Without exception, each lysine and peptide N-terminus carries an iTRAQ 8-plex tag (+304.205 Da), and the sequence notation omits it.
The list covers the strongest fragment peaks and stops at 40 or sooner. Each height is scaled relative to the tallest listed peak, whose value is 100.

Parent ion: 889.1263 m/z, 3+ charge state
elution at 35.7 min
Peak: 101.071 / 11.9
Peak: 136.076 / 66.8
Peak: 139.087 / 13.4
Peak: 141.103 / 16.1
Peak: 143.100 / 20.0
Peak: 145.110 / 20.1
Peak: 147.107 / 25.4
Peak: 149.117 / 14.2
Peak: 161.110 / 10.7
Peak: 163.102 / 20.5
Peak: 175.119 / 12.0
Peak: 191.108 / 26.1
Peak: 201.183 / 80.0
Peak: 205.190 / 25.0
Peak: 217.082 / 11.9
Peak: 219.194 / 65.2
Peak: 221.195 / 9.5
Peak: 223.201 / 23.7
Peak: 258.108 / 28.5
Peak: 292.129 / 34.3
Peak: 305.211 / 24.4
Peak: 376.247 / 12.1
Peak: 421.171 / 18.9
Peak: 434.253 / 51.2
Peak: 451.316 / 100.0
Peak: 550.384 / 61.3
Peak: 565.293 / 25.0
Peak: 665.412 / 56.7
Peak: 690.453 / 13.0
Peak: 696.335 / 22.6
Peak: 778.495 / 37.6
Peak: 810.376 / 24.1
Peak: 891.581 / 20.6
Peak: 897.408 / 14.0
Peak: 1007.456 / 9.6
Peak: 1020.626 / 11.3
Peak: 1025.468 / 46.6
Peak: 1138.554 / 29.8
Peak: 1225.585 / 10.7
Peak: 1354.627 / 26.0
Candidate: EMMNSQLSEYQELLDVK, confident, 99%
PTMs: only the fixed ones
Monoisotopic mass: 2664.3600 Da
Mass error: -1.1 ppm
Backbone bonds with an ion: 15 of 16
Species: Acanthochromis polyacanthus
Observed mass: 2664.357 Da
Residues the ladder does not order: Y10-Q11
Fragment ions: 101.07: imm Q; 136.08: imm Y; 217.08: internal SE; 258.11: internal QE; 292.13: internal YQ; 305.21: cleaved tag; 421.17: internal EYQ; 434.25: b1; 451.32: y1; 550.38: y2; 565.29: b2; 665.41: y3; 696.34: b3; 778.50: y4; 810.38: b4; 891.58: y5; 897.41: b5; 1007.46: b6-H2O; 1020.63: y6; 1025.47: b6; 1138.55: b7; 1225.59: b8; 1354.63: b9

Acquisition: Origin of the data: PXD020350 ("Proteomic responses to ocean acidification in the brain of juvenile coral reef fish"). The sample is from Acanthochromis polyacanthus. Digestion of the proteins employed trypsin. MS/MS acquired on Q Exactive HF.